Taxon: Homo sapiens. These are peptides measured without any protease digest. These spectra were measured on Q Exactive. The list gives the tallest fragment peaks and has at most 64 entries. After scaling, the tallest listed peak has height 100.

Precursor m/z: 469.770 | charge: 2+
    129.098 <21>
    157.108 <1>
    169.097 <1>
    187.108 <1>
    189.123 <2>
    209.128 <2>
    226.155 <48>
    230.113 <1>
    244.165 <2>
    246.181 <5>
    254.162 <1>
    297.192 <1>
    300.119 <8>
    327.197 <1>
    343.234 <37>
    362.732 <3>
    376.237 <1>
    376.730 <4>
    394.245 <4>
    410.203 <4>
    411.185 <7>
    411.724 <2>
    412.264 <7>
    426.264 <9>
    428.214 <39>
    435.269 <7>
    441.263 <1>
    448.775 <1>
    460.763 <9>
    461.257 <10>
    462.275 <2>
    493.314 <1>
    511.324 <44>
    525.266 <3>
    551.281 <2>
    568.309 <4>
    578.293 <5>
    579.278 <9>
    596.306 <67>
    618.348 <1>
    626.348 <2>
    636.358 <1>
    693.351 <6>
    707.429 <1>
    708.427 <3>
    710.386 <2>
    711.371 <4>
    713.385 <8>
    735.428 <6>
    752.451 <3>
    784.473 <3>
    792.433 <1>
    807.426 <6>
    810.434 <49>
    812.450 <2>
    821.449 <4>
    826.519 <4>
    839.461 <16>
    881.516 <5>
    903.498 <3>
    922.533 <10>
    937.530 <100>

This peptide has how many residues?
It has 9 residues.

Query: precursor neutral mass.
It comes to 937.525 Da, via (m/z − 1.00728) × 2.

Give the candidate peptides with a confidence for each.
#1 KPSDPAPKV 99%

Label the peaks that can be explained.
169.10 [internal PA], 209.13 [b2-NH3], 226.16 [b2], 246.18 [y2], 297.19 [internal APK], 300.12 [internal PSD], 343.23 [y3], 394.25 [internal PAPK], 410.20 [b4-H2O], 411.19 [b4-NH3], 428.21 [b4], 460.76 [prec-H2O²⁺], 461.26 [prec-NH3²⁺], 511.32 [y5], 525.27 [b5], 568.31 [a6], 578.29 [b6-H2O], 579.28 [b6-NH3], 596.31 [b6], 626.35 [y6], 693.35 [b7], 713.39 [y7], 810.43 [y8], 821.45 [b8]

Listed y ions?
y2, y3, y5, y6, y7 and y8.

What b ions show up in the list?
b2, b4, b5, b6, b7 and b8.

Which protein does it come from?
Class E basic helix-loop-helix protein 40 (BHLHE40, O14503), residues 190 to 198.

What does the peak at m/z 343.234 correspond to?
The ion y3 accounts for m/z 343.234: the last 3 residues (PKV), charge 1+.